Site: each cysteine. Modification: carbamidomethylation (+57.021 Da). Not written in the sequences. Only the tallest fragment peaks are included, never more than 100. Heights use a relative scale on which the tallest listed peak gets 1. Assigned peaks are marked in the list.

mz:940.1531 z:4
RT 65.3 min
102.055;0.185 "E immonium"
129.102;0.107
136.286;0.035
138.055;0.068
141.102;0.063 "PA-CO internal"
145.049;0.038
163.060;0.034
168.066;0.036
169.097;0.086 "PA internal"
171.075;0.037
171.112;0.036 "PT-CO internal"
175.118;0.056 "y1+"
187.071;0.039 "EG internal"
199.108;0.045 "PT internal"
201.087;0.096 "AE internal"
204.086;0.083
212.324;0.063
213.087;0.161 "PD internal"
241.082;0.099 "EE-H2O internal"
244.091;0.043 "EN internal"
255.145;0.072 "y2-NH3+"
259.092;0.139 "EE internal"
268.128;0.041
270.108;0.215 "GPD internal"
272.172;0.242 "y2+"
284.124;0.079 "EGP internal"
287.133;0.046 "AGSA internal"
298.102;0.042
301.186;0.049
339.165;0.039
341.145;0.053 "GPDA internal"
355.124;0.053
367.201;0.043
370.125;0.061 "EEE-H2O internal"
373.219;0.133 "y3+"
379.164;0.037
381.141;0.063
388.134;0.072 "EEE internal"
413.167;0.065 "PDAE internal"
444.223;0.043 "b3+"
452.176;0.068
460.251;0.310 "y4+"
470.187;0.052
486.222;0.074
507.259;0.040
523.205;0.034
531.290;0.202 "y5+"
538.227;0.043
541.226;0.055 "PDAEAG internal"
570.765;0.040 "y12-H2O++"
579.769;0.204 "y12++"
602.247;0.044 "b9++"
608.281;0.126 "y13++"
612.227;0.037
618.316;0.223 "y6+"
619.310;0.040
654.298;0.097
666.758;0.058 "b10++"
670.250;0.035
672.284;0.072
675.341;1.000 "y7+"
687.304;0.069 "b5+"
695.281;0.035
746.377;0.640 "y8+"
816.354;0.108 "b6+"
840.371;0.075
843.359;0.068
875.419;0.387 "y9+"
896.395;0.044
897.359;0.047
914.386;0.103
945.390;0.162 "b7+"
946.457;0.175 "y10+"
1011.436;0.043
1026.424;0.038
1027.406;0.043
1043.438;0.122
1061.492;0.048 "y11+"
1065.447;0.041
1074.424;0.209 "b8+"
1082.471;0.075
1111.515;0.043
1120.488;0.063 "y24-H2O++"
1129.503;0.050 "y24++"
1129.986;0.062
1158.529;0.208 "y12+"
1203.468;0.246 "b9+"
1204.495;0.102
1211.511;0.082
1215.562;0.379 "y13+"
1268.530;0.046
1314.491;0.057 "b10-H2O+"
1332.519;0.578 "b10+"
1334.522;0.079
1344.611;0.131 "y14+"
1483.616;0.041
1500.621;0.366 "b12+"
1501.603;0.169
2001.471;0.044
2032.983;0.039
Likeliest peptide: KWENEEEEEEPAPTSAEGEGNAEGPDAEAGSASTPR 0.99
PTMs: none
Molecular formula: C153H229N43O68
Monoisotopic mass: 3756.5783 Da
Explained intensity: 74%
Bonds covered: 22 of 35
Protein match: Voltage-gated hydrogen channel 1 (Hvcn1, Q3U2S8)
Location: 44-79
Species: Mus musculus

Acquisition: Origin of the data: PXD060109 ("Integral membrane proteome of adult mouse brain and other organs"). The sample was prepared from Mus musculus. The sample: genotype: wild type; material: spleen; extract: integral membrane fraction (carbonate-extracted); time: adult. Enzyme: trypsin.